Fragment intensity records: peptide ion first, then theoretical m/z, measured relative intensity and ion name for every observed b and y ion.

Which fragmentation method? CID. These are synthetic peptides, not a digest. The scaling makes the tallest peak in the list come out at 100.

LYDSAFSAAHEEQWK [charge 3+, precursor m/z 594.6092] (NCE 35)
peak 277.155 19 (b2)
peak 392.182 8 (b3)
peak 479.214 2 (b4)
peak 499.738 2 (y8 2+)
peak 532.246 3 (b10 2+)
peak 543.254 8 (y9 2+)
peak 550.251 8 (b5)
peak 616.788 34 (y10 2+)
peak 652.307 7 (y11 2+)
peak 695.823 20 (y12 2+)
peak 719.336 2 (y5)
peak 753.336 100 (y13 2+)
peak 834.868 34 (y14 2+)
peak 856.395 2 (y6)

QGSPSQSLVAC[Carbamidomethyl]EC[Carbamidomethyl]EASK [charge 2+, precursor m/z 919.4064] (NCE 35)
peak 305.182 3 (y3)
peak 434.225 3 (y4)
peak 457.204 3 (b5)
peak 477.686 3 (y8 2+)
peak 527.221 3 (y9 2+)
peak 585.263 3 (b6)
peak 594.255 13 (y5)
peak 672.295 3 (b7)
peak 691.308 3 (y12 2+)
peak 723.298 15 (y6)
peak 734.824 3 (y13 2+)
peak 783.350 41 (y14 2+)
peak 785.379 4 (b8)
peak 826.866 13 (y15 2+)
peak 855.377 12 (y16 2+)
peak 883.328 54 (y7)
peak 884.447 24 (b9)
peak 954.366 100 (y8)
peak 955.484 37 (b10)
peak 1053.434 46 (y9)
peak 1115.515 1 (b11)
peak 1166.518 18 (y10)
peak 1244.558 1 (b12)
peak 1253.550 26 (y11)
peak 1381.609 4 (y12)
peak 1468.641 1 (y13)
peak 1533.631 1 (b14)
peak 1565.693 9 (y14)
peak 1691.700 1 (b16)

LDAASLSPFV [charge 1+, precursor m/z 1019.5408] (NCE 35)
peak 362.207 16 (y3)
peak 371.193 2 (b4)
peak 449.239 48 (y4)
peak 458.225 8 (b5)
peak 562.324 7 (y5)
peak 571.309 16 (b6)
peak 649.356 11 (y6)
peak 658.341 100 (b7)
peak 720.393 8 (y7)
peak 755.393 4 (b8)
peak 791.430 8 (y8)
peak 902.462 51 (b9)
peak 906.457 1 (y9)

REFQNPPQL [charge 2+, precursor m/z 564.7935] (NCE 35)
peak 286.151 1 (b2)
peak 357.213 7 (y3)
peak 386.690 2 (b6 2+)
peak 433.219 3 (b3)
peak 435.217 3 (b7 2+)
peak 454.266 100 (y4)
peak 499.246 49 (b8 2+)
peak 675.321 98 (b5)
peak 696.367 1 (y6)
peak 772.374 6 (b6)
peak 997.485 2 (b8)

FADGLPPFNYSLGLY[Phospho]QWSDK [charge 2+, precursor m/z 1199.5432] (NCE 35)
peak 504.245 1 (b5)
peak 663.310 1 (y5)
peak 845.419 1 (b8)
peak 899.398 2 (y14 2+)
peak 906.339 4 (y6)
peak 947.924 100 (y15 2+)
peak 959.462 1 (b9)
peak 1004.466 1 (y16 2+)
peak 1019.423 1 (y7)
peak 1032.977 3 (y17 2+)
peak 1076.445 7 (y8)
peak 1122.526 3 (b10)
peak 1189.529 1 (y9)
peak 1276.561 5 (y10)
peak 1322.642 3 (b12)
peak 1439.624 3 (y11)
peak 1492.747 2 (b14)
peak 1553.667 2 (y12)
peak 1797.788 2 (y14)
peak 1894.841 10 (y15)

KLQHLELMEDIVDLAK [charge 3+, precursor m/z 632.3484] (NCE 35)
peak 218.150 4 (y2)
peak 242.186 2 (b2)
peak 310.698 5 (b5 2+)
peak 329.710 2 (y6 2+)
peak 331.234 12 (y3)
peak 370.245 4 (b3)
peak 375.219 24 (b6 2+)
peak 387.224 1 (y7 2+)
peak 431.761 57 (b7 2+)
peak 446.261 32 (y4)
peak 451.745 2 (y8 2+)
peak 497.281 75 (b8 2+)
peak 507.304 18 (b4)
peak 517.265 16 (y9 2+)
peak 545.329 67 (y5)
peak 561.802 55 (b9 2+)
peak 573.807 7 (y10 2+)
peak 619.316 70 (b10 2+)
peak 620.388 36 (b5)
peak 638.329 2 (y11 2+)
peak 658.413 34 (y6)
peak 675.858 55 (b11 2+)
peak 694.871 7 (y12 2+)
peak 725.392 27 (b12 2+)
peak 749.430 26 (b6)
peak 763.400 23 (y13 2+)
peak 773.440 93 (y7)
peak 782.906 29 (b13 2+)
peak 827.429 7 (y14 2+)
peak 839.448 18 (b14 2+)
peak 862.515 32 (b7)
peak 874.966 29 (b15 2+)
peak 883.971 38 (y15 2+)
peak 902.483 100 (y8)
peak 993.555 15 (b8)
peak 1033.523 35 (y9)
peak 1122.598 2 (b9)
peak 1146.608 17 (y10)
peak 1237.625 2 (b10)
peak 1275.650 3 (y11)

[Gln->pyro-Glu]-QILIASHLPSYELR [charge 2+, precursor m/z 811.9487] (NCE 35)
peak 288.203 6 (y2)
peak 338.207 7 (b3)
peak 417.246 2 (y3)
peak 451.292 11 (b4)
peak 507.772 3 (y8 2+)
peak 522.329 8 (b5)
peak 551.288 4 (y9 2+)
peak 580.309 1 (y4)
peak 586.807 7 (y10 2+)
peak 609.361 3 (b6)
peak 643.349 7 (y11 2+)
peak 667.341 3 (y5)
peak 699.891 6 (y12 2+)
peak 746.420 22 (b7)
peak 764.394 100 (y6)
peak 859.504 38 (b8)
peak 877.478 30 (y7)
peak 1014.537 20 (y8)
peak 1101.569 23 (y9)
peak 1172.606 17 (y10)
peak 1206.652 1 (b11)
peak 1285.690 1 (y11)
peak 1335.694 8 (b12)
peak 1448.778 2 (b13)

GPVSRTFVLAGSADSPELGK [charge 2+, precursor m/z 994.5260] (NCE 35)
peak 317.218 11 (y3)
peak 341.182 1 (b4)
peak 446.261 2 (y4)
peak 480.735 1 (y10 2+)
peak 497.283 4 (b5)
peak 516.254 5 (y11 2+)
peak 543.314 24 (y5)
peak 598.331 2 (b6)
peak 630.346 72 (y6)
peak 723.373 2 (b15 2+)
peak 745.399 14 (b7)
peak 746.388 6 (y15 2+)
peak 816.410 14 (y8)
peak 836.420 4 (b17 2+)
peak 844.468 29 (b8)
peak 867.955 6 (y17 2+)
peak 892.963 5 (b18 2+)
peak 903.442 6 (y9)
peak 917.489 3 (y18 2+)
peak 921.473 3 (b19 2+)
peak 957.552 29 (b9)
peak 960.463 23 (y10)
peak 1028.589 29 (b10)
peak 1031.500 19 (y11)
peak 1085.610 8 (b11)
peak 1144.584 18 (y12)
peak 1172.642 8 (b12)
peak 1243.679 15 (b13)
peak 1358.706 100 (b14)
peak 1390.721 3 (y14)
peak 1445.738 25 (b15)
peak 1491.769 3 (y15)
peak 1671.834 12 (b17)
peak 1784.918 6 (b18)
peak 1841.939 1 (b19)

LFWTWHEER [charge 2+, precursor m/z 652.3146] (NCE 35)
peak 261.160 10 (b2)
peak 304.162 17 (y2)
peak 378.675 2 (y5 2+)
peak 429.199 4 (y6 2+)
peak 433.204 14 (y3)
peak 447.239 6 (b3)
peak 522.238 100 (y7 2+)
peak 548.287 10 (b4)
peak 565.259 1 (b8 2+)
peak 570.263 41 (y4)
peak 595.773 32 (y8 2+)
peak 734.366 3 (b5)
peak 756.342 45 (y5)
peak 857.390 55 (y6)
peak 871.425 8 (b6)
peak 1000.468 16 (b7)
peak 1043.469 45 (y7)
peak 1129.510 6 (b8)
peak 1190.538 1 (y8)

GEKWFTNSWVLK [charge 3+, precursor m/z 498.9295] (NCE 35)
peak 147.113 4 (y1)
peak 187.071 12 (b2)
peak 260.197 7 (y2)
peak 273.176 2 (y4 2+)
peak 315.166 4 (b3)
peak 316.692 5 (y5 2+)
peak 324.661 10 (b5 2+)
peak 359.265 13 (y3)
peak 373.713 13 (y6 2+)
peak 375.184 23 (b6 2+)
peak 424.237 22 (y7 2+)
peak 432.206 12 (b7 2+)
peak 475.722 8 (b8 2+)
peak 545.345 25 (y4)
peak 568.762 4 (b9 2+)
peak 590.811 7 (y9 2+)
peak 618.296 7 (b10 2+)
peak 632.377 36 (y5)
peak 648.314 17 (b5)
peak 654.859 100 (y10 2+)
peak 674.838 13 (b11 2+)
peak 719.380 2 (y11 2+)
peak 746.420 48 (y6)
peak 749.362 10 (b6)
peak 847.467 7 (y7)
peak 863.405 3 (b7)